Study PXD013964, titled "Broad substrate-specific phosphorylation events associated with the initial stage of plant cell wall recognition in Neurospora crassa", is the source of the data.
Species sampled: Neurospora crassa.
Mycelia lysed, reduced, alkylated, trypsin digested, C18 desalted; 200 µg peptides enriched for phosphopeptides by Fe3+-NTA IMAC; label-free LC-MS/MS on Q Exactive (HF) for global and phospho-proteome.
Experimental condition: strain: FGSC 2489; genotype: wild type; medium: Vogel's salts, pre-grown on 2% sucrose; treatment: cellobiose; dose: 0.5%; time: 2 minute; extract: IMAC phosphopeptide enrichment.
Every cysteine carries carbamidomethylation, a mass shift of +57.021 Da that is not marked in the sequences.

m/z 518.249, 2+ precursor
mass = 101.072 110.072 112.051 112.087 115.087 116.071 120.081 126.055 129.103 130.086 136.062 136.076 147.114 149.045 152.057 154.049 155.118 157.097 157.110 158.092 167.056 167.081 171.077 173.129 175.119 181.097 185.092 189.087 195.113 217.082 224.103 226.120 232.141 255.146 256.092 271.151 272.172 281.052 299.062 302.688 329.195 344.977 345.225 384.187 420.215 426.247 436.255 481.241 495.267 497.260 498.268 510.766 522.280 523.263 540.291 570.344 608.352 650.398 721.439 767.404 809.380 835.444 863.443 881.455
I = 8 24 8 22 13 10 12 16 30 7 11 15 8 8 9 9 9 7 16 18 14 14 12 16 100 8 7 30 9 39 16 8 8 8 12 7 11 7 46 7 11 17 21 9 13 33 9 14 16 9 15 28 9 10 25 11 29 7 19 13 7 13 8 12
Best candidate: SELIS[Phospho]PGPR (99%)
Mods: phosphorylation on S5
Intensity explained: 35%
Bond coverage: 5 of 8
Interpreted peaks:
imm R-NH3 112.087
y1-H2O 157.110
y1-NH3 158.092
y1 175.119
a2 189.087
b2 217.082
y2-NH3 255.146
y2 272.172
y3 329.195
y4 426.247
y5-H3PO4 495.267
y6-H3PO4 608.352
y7-H3PO4 721.439